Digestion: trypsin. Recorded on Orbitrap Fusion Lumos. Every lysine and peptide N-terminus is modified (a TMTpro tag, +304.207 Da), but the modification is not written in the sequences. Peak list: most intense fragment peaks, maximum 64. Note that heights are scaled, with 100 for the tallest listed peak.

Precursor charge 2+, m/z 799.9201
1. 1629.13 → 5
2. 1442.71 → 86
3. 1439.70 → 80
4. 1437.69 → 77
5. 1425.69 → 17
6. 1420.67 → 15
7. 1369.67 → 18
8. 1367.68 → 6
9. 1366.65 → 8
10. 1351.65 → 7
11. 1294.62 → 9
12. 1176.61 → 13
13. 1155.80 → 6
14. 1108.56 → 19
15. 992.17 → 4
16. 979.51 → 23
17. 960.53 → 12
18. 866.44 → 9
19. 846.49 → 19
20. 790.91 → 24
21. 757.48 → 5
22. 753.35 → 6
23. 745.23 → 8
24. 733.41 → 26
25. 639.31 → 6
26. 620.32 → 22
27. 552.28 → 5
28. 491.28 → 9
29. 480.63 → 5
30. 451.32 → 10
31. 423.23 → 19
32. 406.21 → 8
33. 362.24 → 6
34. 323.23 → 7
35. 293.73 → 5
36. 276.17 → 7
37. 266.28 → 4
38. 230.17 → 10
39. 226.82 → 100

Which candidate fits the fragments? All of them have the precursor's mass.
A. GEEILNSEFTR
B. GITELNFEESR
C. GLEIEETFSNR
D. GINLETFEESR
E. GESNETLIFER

A

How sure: 0.99
Assigned peaks: y2 (276.17) | y3 (423.23) | y4 (552.28) | y5 (639.31) | y6 (753.35) | y7 (866.44) | y8 (979.51) | y9 (1108.56) | b1 (362.24) | b2 (491.28) | b3 (620.32) | b4 (733.41) | b5 (846.49) | b6 (960.53) | b8 (1176.61) | y3-NH3 (406.21) | parent-H2O++ (790.91)